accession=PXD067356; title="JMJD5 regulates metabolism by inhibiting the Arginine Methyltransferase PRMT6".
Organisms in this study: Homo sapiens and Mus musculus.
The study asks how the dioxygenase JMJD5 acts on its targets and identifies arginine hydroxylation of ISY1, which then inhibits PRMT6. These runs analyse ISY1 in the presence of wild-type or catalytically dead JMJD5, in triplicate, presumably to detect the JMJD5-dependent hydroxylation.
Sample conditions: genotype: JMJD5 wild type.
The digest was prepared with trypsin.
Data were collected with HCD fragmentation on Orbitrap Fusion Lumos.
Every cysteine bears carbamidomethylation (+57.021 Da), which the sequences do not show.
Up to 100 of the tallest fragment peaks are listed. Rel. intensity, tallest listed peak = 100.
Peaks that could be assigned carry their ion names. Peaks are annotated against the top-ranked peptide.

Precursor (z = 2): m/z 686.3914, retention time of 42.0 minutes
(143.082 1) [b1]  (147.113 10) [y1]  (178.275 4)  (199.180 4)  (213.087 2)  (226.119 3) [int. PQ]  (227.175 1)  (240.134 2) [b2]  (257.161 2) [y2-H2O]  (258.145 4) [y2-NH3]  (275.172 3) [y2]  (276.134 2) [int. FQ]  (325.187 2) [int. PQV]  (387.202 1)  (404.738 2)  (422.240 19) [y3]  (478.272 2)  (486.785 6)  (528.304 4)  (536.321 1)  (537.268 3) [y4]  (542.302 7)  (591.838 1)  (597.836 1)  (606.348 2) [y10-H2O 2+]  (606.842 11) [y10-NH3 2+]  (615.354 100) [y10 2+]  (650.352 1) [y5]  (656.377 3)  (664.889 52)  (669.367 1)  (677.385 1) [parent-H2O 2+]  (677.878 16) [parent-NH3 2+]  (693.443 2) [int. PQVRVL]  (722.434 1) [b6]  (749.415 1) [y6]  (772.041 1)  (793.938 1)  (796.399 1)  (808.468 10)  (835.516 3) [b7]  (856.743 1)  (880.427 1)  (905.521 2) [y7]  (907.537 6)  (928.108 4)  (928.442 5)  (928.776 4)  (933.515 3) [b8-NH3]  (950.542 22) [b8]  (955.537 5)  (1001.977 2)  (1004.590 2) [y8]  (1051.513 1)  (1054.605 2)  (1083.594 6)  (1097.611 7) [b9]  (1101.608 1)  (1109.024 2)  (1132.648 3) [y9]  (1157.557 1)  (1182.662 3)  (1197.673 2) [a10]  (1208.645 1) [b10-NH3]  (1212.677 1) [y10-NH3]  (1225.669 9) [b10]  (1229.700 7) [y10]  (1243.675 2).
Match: (carb)-VPQVRVLDFQK
Probability correct: 0.90
Monoisotopic mass: 1370.7670 Da | Precursor error: +0.9 ppm | Intensity explained: 62% | Backbone bonds with an ion: 10 of 10 | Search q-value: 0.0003 | Observed mass: 1370.768 Da